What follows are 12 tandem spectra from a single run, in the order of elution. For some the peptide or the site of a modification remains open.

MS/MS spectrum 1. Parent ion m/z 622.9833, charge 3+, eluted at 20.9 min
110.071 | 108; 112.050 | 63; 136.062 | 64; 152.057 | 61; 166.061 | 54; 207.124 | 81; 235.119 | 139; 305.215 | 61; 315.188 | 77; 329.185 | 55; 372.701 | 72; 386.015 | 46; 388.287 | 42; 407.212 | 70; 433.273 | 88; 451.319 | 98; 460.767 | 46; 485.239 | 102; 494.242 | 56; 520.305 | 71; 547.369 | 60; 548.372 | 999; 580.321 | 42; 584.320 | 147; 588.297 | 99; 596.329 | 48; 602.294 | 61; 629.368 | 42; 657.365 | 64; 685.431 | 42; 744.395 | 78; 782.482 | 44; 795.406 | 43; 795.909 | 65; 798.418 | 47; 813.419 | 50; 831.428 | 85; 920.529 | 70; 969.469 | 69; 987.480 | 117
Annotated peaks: {"451.319": "y1 +K(tmtpro)", "548.372": "y2 +P", "685.431": "y3 +H", "782.482": "y4 +P", "433.273": "b1 +(tmtpro)-Q", "520.305": "b2 +S", "657.365": "b3 +H", "329.185": "b3++", "744.395": "b4 +S", "372.701": "b4++", "831.428": "b5 +S", "813.419": "b5-H2O", "407.212": "b5-H2O++", "987.480": "b7-H3PO4", "494.242": "b7-H3PO4++", "629.368": "a3", "207.124": "internal PH-CO", "235.119": "internal PH", "110.071": "imm(H)", "305.215": "cleaved tag"}
Proposed peptides: {"(tmtpro)-QSHSSSS(ph)PHPK(tmtpro)": "75%", "(tmtpro)-QSHSS(ph)SSPHPK(tmtpro)": "15%", "(tmtpro)-QSHSSS(ph)SPHPK(tmtpro)": "10%"}
Same sequence; the site is what is uncertain.

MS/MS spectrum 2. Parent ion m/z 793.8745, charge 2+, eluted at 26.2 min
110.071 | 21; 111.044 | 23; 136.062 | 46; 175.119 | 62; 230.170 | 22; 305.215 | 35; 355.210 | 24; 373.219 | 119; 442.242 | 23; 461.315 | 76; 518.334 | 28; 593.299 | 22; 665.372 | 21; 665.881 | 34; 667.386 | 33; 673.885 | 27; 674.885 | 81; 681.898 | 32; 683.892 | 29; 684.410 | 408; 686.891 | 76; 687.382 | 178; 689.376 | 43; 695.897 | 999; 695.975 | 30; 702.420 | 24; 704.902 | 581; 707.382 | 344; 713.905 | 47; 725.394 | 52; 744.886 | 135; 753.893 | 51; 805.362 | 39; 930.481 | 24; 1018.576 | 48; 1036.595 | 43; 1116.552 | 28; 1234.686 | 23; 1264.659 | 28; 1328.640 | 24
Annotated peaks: {"175.119": "y1 +R", "373.219": "y3 +PT", "805.362": "y7", "461.315": "b1 +(tmtpro)-R", "518.334": "b2 +G", "355.210": "y3-H2O", "442.242": "y4-H3PO4", "707.382": "y7-H3PO4", "684.410": "b4-H3PO4", "1116.552": "b8-H3PO4", "744.886": "prec-H3PO4++", "305.215": "cleaved tag"}
Proposed peptides: {"(tmtpro)-RGPS(ph)PPAS(ph)PTR": "95%"}
Molecular formula: C55[13C]7H106N18[15N]2O24P2; Calculated monoisotopic mass: 1585.7340 Da; Error: +0.3 ppm; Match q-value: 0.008; Order not shown by the fragments: P3-S4, P5-S8, P9-T10

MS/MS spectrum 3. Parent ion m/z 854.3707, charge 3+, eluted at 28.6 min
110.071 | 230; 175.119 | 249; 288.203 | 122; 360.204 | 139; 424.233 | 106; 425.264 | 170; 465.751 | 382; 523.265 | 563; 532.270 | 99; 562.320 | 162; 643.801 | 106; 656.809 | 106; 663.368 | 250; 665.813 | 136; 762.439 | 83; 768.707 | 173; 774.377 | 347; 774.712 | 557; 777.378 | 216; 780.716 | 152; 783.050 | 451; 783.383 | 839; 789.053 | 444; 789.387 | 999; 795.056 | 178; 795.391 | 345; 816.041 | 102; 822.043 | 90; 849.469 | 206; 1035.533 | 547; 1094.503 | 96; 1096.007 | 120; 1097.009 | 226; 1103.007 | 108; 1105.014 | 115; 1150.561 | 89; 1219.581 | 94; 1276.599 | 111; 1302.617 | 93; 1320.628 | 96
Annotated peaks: {"175.119": "y1 +R", "288.203": "y2 +I", "425.264": "y3 +H", "562.320": "y4 +H", "663.368": "y5 +T", "762.439": "y6 +V", "849.469": "y7 +S", "1035.533": "y9 +GE", "1150.561": "y10 +D", "360.204": "b3++ +(tmtpro)-REE", "424.233": "b4++ +Q", "1219.581": "y11-H3PO4", "1320.628": "y12-H3PO4", "465.751": "b5-H3PO4++", "523.265": "b6-H3PO4++", "110.071": "imm(H)"}
Proposed peptides: {"(tmtpro)-REEQT(ph)DTS(ph)DGESVTHHIR": "90%", "(tmtpro)-REEQT(ph)DT(ph)SDGESVTHHIR": "10%"}
Same sequence; the site is what is uncertain.
Molecular formula: C91[13C]7H160N30[15N]2O44P2; Calculated monoisotopic mass: 2560.0917 Da; Error: -0.6 ppm; Order not shown by the fragments: R1-E3, T5-S8, G10-E11

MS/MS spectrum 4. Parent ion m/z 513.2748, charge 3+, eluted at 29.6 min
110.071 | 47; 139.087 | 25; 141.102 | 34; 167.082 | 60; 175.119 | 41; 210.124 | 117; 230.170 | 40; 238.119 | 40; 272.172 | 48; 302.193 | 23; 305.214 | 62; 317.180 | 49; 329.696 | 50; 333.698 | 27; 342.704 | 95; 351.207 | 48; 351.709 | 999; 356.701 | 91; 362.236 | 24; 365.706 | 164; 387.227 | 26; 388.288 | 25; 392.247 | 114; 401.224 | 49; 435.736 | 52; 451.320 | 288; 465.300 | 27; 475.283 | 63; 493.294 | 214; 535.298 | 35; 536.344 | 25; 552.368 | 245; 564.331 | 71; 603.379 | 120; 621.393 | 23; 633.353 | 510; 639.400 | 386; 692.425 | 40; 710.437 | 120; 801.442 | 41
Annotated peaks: {"451.320": "y1 +K(tmtpro)", "552.368": "y2 +T", "639.400": "y3 +S", "710.437": "y4 +A", "392.247": "b1 +(tmtpro)-S", "493.294": "b2 +T", "564.331": "b3 +A", "621.393": "y3-H2O", "692.425": "y4-H2O", "475.283": "b2-H2O", "633.353": "b4-H3PO4", "801.442": "b6-H3PO4", "465.300": "a2", "305.214": "cleaved tag"}
Proposed peptides: {"(tmtpro)-STAS(ph)PASTK(tmtpro)": "99%"}
Molecular formula: C50[13C]14H111N12[15N]4O24P; Calculated monoisotopic mass: 1536.8046 Da; Error: -1.3 ppm; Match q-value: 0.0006; Order not shown by the fragments: S4-P5

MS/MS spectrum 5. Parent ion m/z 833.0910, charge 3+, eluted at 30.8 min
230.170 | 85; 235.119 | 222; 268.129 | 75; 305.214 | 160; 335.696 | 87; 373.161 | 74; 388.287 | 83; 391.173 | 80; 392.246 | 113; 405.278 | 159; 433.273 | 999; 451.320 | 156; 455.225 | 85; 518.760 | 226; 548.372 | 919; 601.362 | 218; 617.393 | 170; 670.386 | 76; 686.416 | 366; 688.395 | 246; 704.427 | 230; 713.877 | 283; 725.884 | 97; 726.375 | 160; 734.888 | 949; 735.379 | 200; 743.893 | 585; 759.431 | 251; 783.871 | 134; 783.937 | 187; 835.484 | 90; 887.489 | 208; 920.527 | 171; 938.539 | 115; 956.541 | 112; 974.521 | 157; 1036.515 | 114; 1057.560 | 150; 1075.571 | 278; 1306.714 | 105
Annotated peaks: {"451.320": "y1 +K(tmtpro)", "548.372": "y2 +P", "1036.515": "y6", "518.760": "y6++", "433.273": "b1 +(tmtpro)-Q", "601.362": "b3 +PA", "688.395": "b4 +S", "759.431": "b5 +A", "887.489": "b6 +Q", "974.521": "b7 +S", "1075.571": "b8 +T", "617.393": "y3-H3PO4", "704.427": "y4-H3PO4", "938.539": "y6-H3PO4", "670.386": "b4-H2O", "1057.560": "b8-H2O", "405.278": "a1", "235.119": "internal PH", "455.225": "internal PASAQ", "305.214": "cleaved tag"}
Proposed peptides: {"(tmtpro)-QPASAQSTPSTTPHSS(ph)PK(tmtpro)": "95%"}
Molecular formula: C91[13C]14H172N25[15N]4O38P; Calculated monoisotopic mass: 2496.2507 Da; Error: +0.2 ppm; Order not shown by the fragments: P2-A3, P9-T12, P13-S16

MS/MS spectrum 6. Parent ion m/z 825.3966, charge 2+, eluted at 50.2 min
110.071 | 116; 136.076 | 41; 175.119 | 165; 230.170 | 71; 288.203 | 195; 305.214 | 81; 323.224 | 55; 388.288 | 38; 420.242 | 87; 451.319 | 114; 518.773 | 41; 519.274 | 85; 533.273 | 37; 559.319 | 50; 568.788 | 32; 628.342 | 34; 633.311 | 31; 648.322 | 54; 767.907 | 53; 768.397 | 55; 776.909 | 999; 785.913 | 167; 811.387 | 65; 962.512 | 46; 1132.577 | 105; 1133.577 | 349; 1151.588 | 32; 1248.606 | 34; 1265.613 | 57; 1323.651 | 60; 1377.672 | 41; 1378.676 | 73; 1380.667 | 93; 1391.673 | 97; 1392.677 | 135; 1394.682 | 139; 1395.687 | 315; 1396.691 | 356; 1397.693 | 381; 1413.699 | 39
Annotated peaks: {"175.119": "y1 +R", "288.203": "y2 +L", "559.319": "y5 +AAE", "420.242": "b1 +(tmtpro)-D", "648.322": "b4 +GNG", "811.387": "b5 +Y", "628.342": "y6-H3PO4", "1132.577": "y11-H3PO4", "136.076": "imm(Y)", "305.214": "cleaved tag"}
Proposed peptides: {"(tmtpro)-DGNGYIS(ph)AAELR": "99%"}
Molecular formula: C61[13C]7H110N17[15N]2O26P; Calculated monoisotopic mass: 1648.7783 Da; Error: +0.2 ppm; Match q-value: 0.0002; Order not shown by the fragments: G2-G4, I6-S7, A8-E10

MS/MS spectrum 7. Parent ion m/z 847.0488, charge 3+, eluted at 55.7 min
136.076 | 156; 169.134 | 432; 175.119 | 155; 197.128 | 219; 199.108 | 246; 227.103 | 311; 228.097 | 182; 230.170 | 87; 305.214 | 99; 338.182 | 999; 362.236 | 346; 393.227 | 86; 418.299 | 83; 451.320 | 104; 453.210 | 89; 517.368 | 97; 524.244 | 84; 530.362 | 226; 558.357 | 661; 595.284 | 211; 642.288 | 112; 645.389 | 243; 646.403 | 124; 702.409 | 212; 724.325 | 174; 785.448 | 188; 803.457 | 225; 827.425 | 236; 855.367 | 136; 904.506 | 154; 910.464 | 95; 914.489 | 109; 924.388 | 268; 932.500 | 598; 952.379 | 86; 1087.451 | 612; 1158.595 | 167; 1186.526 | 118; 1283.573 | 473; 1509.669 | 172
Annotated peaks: {"175.119": "y1 +R", "338.182": "y2 +Y", "453.210": "y3 +D", "524.244": "y4 +A", "595.284": "y5 +A", "724.325": "y6 +E", "855.367": "y7 +M", "362.236": "b1 +(tmtpro)-G", "558.357": "b3 +PV", "645.389": "b4 +S", "702.409": "b5 +G", "803.457": "b6 +T", "932.500": "b7 +E", "1158.595": "b9 +PE", "924.388": "y8-H3PO4", "1087.451": "y9-H3PO4", "1186.526": "y10-H3PO4", "1283.573": "y11-H3PO4", "642.288": "y11-H3PO4++", "1509.669": "y13-H3PO4", "785.448": "b6-H2O", "914.489": "b7-H2O", "530.362": "a3", "904.506": "a7", "169.134": "internal PV-CO", "197.128": "internal PV", "199.108": "internal EP-CO", "227.103": "internal EP", "136.076": "imm(Y)", "305.214": "cleaved tag"}
Proposed peptides: {"(tmtpro)-GPVSGTEPEPVYS(ph)MEAADYR": "99%"}
Molecular formula: C101[13C]7H165N24[15N]2O40PS; Calculated monoisotopic mass: 2538.1310 Da; Error: -2.5 ppm; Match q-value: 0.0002; Order not shown by the fragments: P2-V3, P8-E9, P10-S13

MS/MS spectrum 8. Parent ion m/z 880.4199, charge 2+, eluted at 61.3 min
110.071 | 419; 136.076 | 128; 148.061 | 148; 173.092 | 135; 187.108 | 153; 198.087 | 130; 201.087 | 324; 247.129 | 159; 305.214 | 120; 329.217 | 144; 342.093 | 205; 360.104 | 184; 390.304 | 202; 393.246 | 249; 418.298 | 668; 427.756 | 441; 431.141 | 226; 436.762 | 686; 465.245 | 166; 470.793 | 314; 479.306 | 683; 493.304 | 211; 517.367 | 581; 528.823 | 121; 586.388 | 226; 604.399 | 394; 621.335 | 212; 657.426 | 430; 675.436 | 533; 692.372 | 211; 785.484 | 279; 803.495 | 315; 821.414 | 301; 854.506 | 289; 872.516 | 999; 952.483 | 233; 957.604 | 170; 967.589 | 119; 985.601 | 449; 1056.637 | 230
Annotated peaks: {"148.061": "y1 +E", "247.129": "y2 +V", "418.298": "b1 +(tmtpro)-I", "517.367": "b2 +V", "604.399": "b3 +S", "675.436": "b4 +A", "803.495": "b5 +Q", "586.388": "b3-H2O", "657.426": "b4-H2O", "785.484": "b5-H2O", "872.516": "b6-H3PO4", "952.483": "b6-H2O", "985.601": "b7-H3PO4", "1056.637": "b8-H3PO4", "390.304": "a1", "173.092": "internal AE-CO", "187.108": "internal VS", "201.087": "internal AE", "342.093": "internal EDD-H2O", "360.104": "internal EDD", "431.141": "internal AEDD", "305.214": "cleaved tag"}
Proposed peptides: {"(tmtpro)-IVSAQS(ph)LAEDDVE": "90%", "(tmtpro)-IVS(ph)AQSLAEDDVE": "5%"}
Same sequence; the site is what is uncertain.
Molecular formula: C65[13C]7H120N15[15N]2O31P; Calculated monoisotopic mass: 1758.8249 Da; Error: +0.2 ppm; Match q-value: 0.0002; Order not shown by the fragments: S6-D11

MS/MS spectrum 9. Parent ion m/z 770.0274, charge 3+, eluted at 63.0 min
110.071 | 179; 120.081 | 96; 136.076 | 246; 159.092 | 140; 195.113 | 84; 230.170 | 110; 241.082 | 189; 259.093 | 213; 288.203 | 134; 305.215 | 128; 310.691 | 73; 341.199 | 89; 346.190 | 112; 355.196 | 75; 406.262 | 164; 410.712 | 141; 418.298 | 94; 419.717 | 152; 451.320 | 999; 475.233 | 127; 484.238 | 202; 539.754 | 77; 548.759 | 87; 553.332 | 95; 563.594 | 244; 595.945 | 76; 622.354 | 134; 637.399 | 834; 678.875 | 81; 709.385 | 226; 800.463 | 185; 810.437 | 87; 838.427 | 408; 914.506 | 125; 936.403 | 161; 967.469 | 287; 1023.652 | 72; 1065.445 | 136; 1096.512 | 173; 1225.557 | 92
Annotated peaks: {"451.320": "y1 +K(tmtpro)", "637.399": "y2 +W", "800.463": "y3 +Y", "914.506": "y4 +N", "406.262": "b1 +(tmtpro)-T", "553.332": "b2 +F", "936.403": "b5 +S(ph)SE", "1065.445": "b6 +E", "310.691": "y2-NH3++", "622.354": "b3-H3PO4", "709.385": "b4-H3PO4", "838.427": "b5-H3PO4", "967.469": "b6-H3PO4", "1096.512": "b7-H3PO4", "1225.557": "b8-H3PO4", "241.082": "internal EE-H2O", "259.093": "internal EE", "120.081": "imm(F)", "136.076": "imm(Y)", "159.092": "imm(W)", "305.215": "cleaved tag"}
Proposed peptides: {"(tmtpro)-TFS(ph)SEEEEANYWK(tmtpro)": "75%", "(tmtpro)-TFSS(ph)EEEEANYWK(tmtpro)": "25%"}
Same sequence; the site is what is uncertain.

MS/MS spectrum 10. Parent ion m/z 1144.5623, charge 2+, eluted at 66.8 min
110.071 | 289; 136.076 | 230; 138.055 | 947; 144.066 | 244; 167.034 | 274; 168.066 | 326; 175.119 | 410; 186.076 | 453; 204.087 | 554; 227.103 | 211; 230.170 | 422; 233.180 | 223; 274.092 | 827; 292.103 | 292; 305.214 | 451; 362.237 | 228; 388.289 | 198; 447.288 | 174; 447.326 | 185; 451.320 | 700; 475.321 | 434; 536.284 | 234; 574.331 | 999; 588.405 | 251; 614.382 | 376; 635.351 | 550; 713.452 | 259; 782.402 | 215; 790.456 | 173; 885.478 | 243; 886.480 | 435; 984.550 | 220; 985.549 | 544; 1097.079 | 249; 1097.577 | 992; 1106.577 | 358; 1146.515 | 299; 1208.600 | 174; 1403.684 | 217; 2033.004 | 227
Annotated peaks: {"175.119": "y1 +R", "574.331": "y6", "885.478": "y9 +PVD", "984.550": "y10 +V", "362.237": "b1 +(tmtpro)-G", "475.321": "b2 +L", "588.405": "b3 +L", "790.456": "b5 +SD", "447.326": "a2", "305.214": "cleaved tag"}
Proposed peptides: {"(tmtpro)-GLLSDS(ph)MTDVPVDTGVAAR": "60%", "(tmtpro)-GLLS(ph)DSMTDVPVDTGVAAR": "15%", "(tmtpro)-GLLSDSMT(ph)DVPVDTGVAAR": "10%"}
Same sequence; the site is what is uncertain.

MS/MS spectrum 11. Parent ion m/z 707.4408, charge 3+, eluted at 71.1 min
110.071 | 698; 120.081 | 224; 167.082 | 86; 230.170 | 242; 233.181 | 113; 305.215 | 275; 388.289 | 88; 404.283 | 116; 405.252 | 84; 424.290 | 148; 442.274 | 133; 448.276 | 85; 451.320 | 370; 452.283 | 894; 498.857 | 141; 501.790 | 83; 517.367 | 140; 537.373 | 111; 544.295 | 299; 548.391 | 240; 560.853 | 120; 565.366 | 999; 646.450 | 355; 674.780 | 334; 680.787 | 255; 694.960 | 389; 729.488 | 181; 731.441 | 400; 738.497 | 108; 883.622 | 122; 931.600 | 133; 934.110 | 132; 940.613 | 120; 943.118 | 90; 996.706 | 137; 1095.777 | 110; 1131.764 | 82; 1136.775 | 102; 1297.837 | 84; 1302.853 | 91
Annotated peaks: {"451.320": "y1 +K(tmtpro)", "883.622": "y2 +K(tmtpro)", "996.706": "y3 +I", "498.857": "y3++", "1095.777": "y4 +V", "548.391": "y4++", "646.450": "y6++ +PV", "452.283": "b1 +(tmtpro)-F", "565.366": "b2 +L", "729.488": "y8-H3PO4++", "731.441": "b4-H3PO4", "424.290": "a1", "537.373": "a2", "674.780": "prec-H3PO4+++", "120.081": "imm(F)", "305.215": "cleaved tag"}
Proposed peptides: {"(tmtpro)-FLPS(ph)PVVIK(tmtpro)K(tmtpro)": "99%"}
Molecular formula: C80[13C]21H170N15[15N]6O24P; Calculated monoisotopic mass: 2119.2992 Da; Error: +0.7 ppm; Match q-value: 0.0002; Order not shown by the fragments: P3-S4, P5-V6

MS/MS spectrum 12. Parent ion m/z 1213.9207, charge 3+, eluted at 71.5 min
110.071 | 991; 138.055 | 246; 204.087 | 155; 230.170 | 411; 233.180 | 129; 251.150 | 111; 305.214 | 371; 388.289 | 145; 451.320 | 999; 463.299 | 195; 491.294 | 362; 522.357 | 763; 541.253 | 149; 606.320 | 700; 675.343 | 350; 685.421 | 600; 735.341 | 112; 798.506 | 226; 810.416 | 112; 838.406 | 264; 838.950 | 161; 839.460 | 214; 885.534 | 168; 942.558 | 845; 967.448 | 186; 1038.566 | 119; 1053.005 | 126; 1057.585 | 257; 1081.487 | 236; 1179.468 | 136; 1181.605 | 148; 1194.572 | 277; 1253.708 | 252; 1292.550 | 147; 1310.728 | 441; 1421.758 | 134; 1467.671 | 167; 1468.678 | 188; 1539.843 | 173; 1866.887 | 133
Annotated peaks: {"451.320": "y1 +K(tmtpro)", "522.357": "y2 +A", "685.421": "y3 +Y", "798.506": "y4 +L", "885.534": "y5 +S", "942.558": "y6 +G", "1057.585": "y7 +D", "1253.708": "y9 +PV", "1310.728": "y10 +G", "1539.843": "y12 +TQ", "838.950": "y13++ +H", "491.294": "b1 +(tmtpro)-W", "606.320": "b2 +D", "1179.468": "b6", "1292.550": "b7 +L", "1421.758": "y11-NH3", "675.343": "b3-H3PO4", "838.406": "b4-H3PO4", "967.448": "b5-H3PO4", "1081.487": "b6-H3PO4", "1194.572": "b7-H3PO4", "1467.671": "b10-H3PO4", "463.299": "a1", "251.150": "internal LH", "110.071": "imm(H)", "305.214": "cleaved tag", "1468.678": "b10-H3PO4 13C"}
Proposed peptides: {"(tmtpro)-WDS(ph)YENLSADGEVLHTQGPVDGSLYAK(tmtpro)": "99%"}
Molecular formula: C146[13C]14H242N35[15N]4O55P; Calculated monoisotopic mass: 3638.7427 Da; Error: -0.7 ppm; Order not shown by the fragments: S3-N6, S8-L14, T16-Q17, P19-V20

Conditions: In terms of species, the sample is from Homo sapiens. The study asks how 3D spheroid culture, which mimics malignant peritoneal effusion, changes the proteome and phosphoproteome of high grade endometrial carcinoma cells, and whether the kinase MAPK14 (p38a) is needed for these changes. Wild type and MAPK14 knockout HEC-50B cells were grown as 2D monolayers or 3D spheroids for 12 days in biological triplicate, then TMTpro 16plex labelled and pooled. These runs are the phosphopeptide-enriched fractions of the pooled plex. Conditions of this sample: strain: HEC-50B; material: cells; time: 12 days culture; extract: phosphopeptides (Fe-NTA enrichment); mixed conditions: wild type and MAPK14 knockout, 2D monolayer and 3D spheroid; fraction: 4. Digestion protease: trypsin. Instrument = Orbitrap Exploris 480; fragmentation = HCD.